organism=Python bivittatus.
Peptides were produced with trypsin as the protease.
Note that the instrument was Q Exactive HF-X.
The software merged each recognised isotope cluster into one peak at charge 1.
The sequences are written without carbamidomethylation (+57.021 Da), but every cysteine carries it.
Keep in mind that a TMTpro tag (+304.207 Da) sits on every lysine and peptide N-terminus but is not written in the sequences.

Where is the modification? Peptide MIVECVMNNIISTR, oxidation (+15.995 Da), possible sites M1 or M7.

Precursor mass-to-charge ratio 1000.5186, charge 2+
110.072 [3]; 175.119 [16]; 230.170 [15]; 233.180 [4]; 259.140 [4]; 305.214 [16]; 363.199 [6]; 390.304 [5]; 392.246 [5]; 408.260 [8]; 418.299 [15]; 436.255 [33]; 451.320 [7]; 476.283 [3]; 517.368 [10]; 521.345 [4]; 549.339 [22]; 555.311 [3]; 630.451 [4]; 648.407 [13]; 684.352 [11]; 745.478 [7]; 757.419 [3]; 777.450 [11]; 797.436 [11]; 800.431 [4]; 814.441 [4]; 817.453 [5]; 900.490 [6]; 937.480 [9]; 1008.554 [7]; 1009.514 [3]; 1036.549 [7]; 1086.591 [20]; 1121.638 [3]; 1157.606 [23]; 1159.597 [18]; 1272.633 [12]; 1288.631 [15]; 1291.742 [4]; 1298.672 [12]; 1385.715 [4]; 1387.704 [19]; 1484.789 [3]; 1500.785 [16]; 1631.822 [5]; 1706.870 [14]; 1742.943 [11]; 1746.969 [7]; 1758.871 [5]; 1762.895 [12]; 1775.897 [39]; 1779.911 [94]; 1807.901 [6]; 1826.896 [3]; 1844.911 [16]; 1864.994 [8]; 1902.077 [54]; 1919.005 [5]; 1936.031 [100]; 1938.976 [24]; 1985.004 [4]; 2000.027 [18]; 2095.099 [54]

The peptide is MIVECVM[Oxidation]NNIISTR, with the modification on M7. A modification at M7 accounts for b1 at 436.255, b2 at 549.339 and b3 at 648.407, whereas one at M1 does not.

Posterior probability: 0.99
Peak labels: 436.255 [b1] | 549.339 [b2] | 1387.704 [y12-CH4SO] | 1159.597 [y10-CH4SO] | 2000.027 [parent] | 1500.785 [y13-CH4SO] | 305.214 [intact tag] | 175.119 [y1] | 1288.631 [y11-CH4SO] | 1706.870 [b12-H2O] | 648.407 [b3] | 777.450 [b4] | 937.480 [b5] | 408.260 [a1] | 1008.554 [a6] | 1036.549 [b6] | 1807.901 [b13-H2O] | 900.490 [y8-CH4SO] | 363.199 [y3] | 817.453 [y7] | 521.345 [a2] | 800.431 [y7-NH3] | 259.140 [y2-NH3] | 476.283 [y4]